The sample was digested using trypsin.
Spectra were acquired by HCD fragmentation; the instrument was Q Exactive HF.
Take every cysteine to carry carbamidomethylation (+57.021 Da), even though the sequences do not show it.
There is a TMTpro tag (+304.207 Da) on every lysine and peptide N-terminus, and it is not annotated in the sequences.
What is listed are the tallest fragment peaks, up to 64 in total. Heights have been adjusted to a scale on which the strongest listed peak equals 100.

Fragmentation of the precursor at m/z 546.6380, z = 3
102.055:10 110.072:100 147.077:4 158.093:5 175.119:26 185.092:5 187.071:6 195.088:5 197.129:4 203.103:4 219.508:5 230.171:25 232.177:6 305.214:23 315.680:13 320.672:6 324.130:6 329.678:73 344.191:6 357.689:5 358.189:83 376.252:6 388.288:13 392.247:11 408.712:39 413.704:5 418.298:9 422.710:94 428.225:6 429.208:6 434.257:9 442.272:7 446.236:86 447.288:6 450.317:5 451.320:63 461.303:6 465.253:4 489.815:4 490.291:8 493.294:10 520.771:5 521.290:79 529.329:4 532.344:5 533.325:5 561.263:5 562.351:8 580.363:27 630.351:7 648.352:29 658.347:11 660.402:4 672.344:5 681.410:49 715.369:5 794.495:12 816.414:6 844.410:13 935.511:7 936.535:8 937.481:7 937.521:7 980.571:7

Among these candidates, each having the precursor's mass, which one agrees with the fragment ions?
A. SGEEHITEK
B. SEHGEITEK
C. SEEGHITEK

The answer is B, SEHGEITEK.

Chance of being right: 0.99
What each peak is: y1 451.320 | y2 580.363 | y3 681.410 | y4 794.495 | b1 392.247 | b2 521.290 | b3 658.347 | b3^2+ 329.678 | b4 715.369 | b4^2+ 358.189 | b5 844.410 | b5^2+ 422.710 | y2-H2O 562.351 | b3-H2O^2+ 320.672 | b5-H2O^2+ 413.704 | b7-H2O^2+ 520.771 | a2 493.294 | a3 630.351 | a5 816.414 | internal GE 187.071 | internal HG 195.088 | internal EHG 324.130 | imm(E) 102.055 | imm(H) 110.072 | intact tag 305.214